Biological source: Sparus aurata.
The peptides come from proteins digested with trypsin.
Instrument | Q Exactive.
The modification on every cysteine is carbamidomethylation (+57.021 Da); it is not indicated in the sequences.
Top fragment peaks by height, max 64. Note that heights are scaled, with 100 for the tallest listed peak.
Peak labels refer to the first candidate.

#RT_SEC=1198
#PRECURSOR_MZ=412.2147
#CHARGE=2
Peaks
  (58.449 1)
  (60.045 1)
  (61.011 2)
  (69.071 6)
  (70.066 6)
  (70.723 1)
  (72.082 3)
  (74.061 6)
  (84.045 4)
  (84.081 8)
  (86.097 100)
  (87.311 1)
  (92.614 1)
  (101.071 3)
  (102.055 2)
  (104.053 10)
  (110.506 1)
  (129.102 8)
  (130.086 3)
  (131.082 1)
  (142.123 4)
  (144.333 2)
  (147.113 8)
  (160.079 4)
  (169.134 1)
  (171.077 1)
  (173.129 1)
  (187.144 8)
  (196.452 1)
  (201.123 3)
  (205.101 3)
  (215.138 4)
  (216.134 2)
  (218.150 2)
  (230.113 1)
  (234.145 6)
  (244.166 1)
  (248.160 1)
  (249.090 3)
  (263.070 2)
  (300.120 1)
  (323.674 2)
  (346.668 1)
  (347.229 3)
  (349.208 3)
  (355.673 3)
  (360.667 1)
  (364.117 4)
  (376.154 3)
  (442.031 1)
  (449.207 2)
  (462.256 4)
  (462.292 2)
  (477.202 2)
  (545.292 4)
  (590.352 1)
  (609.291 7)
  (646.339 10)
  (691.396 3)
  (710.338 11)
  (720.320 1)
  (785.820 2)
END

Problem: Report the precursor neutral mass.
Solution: From (m/z − 1.00728) × 2 we get 822.415 Da.

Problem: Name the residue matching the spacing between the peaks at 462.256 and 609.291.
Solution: The match is methionine (M) with oxidation: gap 147.035, residue mass 147.035.

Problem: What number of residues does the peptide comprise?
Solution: Peptide length = 7 residues.

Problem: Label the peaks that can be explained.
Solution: 60.045 = imm. S, 74.061 = imm. T, 84.081 = imm. K-NH3, 86.097 = imm. L/I, 104.053 = imm. M, 129.102 = y1-H2O, 130.086 = y1-NH3, 147.113 = y1, 173.129 = internal-IS-CO, 187.144 = a2, 201.123 = internal-IS, 215.138 = b2, 216.134 = y2-H2O, 234.145 = y2, 249.090 = internal-TM(ox), 263.070 = internal-M(ox)D, 323.674 = y6-CH4SO²⁺, 346.668 = y6-H2O²⁺, 347.229 = y3, 355.673 = y6²⁺, 364.117 = internal-TM(ox)D, 376.154 = internal-M(ox)DI, 449.207 = a4, 462.256 = y4, 477.202 = b4, 545.292 = y5-CH4SO, 609.291 = y5, 646.339 = y6-CH4SO, 710.338 = y6

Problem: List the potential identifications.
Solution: ITM(ox)DISK
Confidence: 99%
Runners-up: -

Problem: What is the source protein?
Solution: Galectin (LOC115597236, A0A671TPT3), residues 177 to 183.

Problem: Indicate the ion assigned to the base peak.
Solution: The m/z 86.097 peak is imm. L/I, meaning the immonium ion of leucine or isoleucine.

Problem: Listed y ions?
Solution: y1, y2, y3, y4, y5 and y6.

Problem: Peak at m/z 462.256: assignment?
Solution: For m/z 462.256, the assignment is y4: the last 4 residues (DISK), charge 1+.